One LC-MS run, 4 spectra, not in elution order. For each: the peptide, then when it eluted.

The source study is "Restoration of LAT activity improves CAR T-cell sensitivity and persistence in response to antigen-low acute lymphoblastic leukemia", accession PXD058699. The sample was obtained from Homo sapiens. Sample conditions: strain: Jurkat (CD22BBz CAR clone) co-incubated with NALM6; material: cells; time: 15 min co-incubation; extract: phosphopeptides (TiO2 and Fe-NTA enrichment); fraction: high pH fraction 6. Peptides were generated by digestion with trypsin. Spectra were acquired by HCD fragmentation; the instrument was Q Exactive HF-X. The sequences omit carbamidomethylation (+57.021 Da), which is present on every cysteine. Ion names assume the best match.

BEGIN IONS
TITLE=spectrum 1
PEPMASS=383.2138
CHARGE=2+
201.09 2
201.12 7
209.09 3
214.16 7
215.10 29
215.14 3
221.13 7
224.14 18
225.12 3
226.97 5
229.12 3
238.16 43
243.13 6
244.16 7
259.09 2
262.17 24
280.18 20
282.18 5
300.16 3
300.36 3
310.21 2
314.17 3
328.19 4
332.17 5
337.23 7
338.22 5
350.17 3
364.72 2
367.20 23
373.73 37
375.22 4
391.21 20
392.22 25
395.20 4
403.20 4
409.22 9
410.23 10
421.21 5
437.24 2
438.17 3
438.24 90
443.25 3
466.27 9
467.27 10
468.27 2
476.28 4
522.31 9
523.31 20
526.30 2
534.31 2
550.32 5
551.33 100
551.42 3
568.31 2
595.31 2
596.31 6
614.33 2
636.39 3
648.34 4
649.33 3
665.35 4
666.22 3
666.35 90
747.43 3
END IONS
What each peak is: {"y2": 238.16, "y3": 367.20, "y4": 438.24, "y5": 551.33, "y6": 666.35, "b2": 215.10, "b3": 328.19, "y2-NH3": 221.13, "y3-NH3": 350.17, "y4-NH3": 421.21, "y6-H2O": 648.34, "y6-NH3": 649.33, "int. AE": 201.09, "int. DI-CO": 201.12, "int. DI": 229.12, "int. DIA": 300.16, "int. IAE": 314.17}
Rank 1: VDIAEGR[Label:13C(6)] (99%)
RT: 9.6 min

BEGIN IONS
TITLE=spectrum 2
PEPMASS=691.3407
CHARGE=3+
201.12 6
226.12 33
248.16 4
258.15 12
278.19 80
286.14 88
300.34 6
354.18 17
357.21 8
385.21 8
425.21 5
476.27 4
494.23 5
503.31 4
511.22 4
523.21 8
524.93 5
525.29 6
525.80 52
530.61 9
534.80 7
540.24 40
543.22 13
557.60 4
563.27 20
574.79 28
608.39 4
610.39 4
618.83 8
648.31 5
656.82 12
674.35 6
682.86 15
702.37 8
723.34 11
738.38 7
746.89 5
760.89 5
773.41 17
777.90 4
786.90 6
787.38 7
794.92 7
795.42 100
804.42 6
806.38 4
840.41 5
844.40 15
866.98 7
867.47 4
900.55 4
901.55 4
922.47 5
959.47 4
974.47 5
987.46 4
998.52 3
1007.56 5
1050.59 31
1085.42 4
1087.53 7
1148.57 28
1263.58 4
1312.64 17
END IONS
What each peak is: {"y2": 278.19, "y7": 922.47, "y9": 1148.57, "y9++": 574.79, "y14++": 844.40, "b3": 286.14, "b4": 385.21, "b7": 738.38, "y9-H3PO4": 1050.59, "y9-H3PO4++": 525.80, "y11-H3PO4++": 618.83, "y12-H3PO4++": 682.86, "y12-NH3++": 723.34, "y13-H3PO4++": 746.89, "y14-H3PO4++": 795.42, "a3": 258.15, "a4": 357.21, "int. PQ": 226.12, "int. PQQ": 354.18, "int. PQQA": 425.21, "int. PQQAD": 540.24}
Rank 1: ADVVPQQADPEFPR[Label:13C(6)]AS[Phospho]PR[Label:13C(6)] (99%)
RT: 65.8 min

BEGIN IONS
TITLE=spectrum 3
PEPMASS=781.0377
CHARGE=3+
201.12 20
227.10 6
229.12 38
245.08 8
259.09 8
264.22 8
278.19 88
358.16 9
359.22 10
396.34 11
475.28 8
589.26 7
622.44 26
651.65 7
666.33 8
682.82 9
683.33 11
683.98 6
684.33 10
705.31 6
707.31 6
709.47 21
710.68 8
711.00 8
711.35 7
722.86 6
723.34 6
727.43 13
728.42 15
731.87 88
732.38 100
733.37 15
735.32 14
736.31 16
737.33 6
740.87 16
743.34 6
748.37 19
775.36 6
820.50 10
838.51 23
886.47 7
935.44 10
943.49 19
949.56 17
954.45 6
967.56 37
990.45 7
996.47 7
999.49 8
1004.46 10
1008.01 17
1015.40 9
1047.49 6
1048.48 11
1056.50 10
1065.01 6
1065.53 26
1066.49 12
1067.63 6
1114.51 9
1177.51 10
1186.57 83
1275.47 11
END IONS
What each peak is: {"y2": 264.22, "y3": 396.34, "y5": 622.44, "y6": 709.47, "y7": 838.51, "y8": 967.56, "y18++": 1114.51, "y18+++": 743.34, "b2": 229.12, "b3": 358.16, "b8": 1015.40, "b10": 1275.47, "y7-H2O": 820.50, "y8-H2O": 949.56, "y8-H2O++": 475.28, "y15-H3PO4++": 886.47, "y16-H3PO4++": 943.49, "y17-H3PO4++": 1008.01, "y17-NH3++": 1048.48, "y18-H3PO4++": 1065.53, "b10-H3PO4": 1177.51, "b10-H3PO4++": 589.26, "b17-H3PO4++": 990.45, "a2": 201.12, "prec-H3PO4+++": 748.37, "prec-NH3+++": 775.36, "int. PEK[Label:2H(4)]": 359.22}
Rank 1: IDENS[Phospho]DK[Label:2H(4)]EMEVEESPEK[Label:2H(4)]IK[Label:2H(4)] (99%)
RT: 49.3 min

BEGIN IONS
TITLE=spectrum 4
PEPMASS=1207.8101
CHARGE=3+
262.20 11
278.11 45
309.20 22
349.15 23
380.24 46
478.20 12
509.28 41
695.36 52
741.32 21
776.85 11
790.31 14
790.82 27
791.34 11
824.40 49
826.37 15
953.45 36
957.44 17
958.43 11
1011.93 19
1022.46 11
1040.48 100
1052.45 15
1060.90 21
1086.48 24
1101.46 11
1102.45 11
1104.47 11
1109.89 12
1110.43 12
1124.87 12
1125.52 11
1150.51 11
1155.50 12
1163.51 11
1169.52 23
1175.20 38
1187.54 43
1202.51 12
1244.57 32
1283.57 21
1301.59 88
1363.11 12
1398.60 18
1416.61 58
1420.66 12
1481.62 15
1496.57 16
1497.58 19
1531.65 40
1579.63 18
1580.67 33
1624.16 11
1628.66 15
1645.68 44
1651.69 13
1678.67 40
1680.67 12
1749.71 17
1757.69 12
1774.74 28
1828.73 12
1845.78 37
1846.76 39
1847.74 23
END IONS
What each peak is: {"y2": 309.20, "y3": 380.24, "y4": 509.28, "y5": 695.36, "y6": 824.40, "y7": 953.45, "y8": 1040.48, "y9": 1187.54, "y10": 1244.57, "y11": 1301.59, "y12": 1416.61, "y13": 1531.65, "y14": 1645.68, "y15": 1774.74, "y16": 1845.78, "b2": 278.11, "b3": 349.15, "b4": 478.20, "b8": 957.44, "b9": 1086.48, "b12": 1496.57, "y8-H2O": 1022.46, "y14-NH3": 1628.66, "y15-NH3": 1757.69, "y16-NH3": 1828.73, "b10-H3PO4": 1155.50, "b11-H3PO4": 1283.57, "b12-H3PO4": 1398.60, "b13-H3PO4": 1579.63, "b13-H3PO4++": 790.31, "b14-H3PO4": 1678.67, "b15-H3PO4": 1749.71, "b12 isotope": 1497.58}
Rank 1: YNAESTER[Label:13C(6)]ES[Phospho]QDT[Phospho]VAENDDGGFSEEWEAQR[Label:13C(6)] (98%)
RT: 78.8 min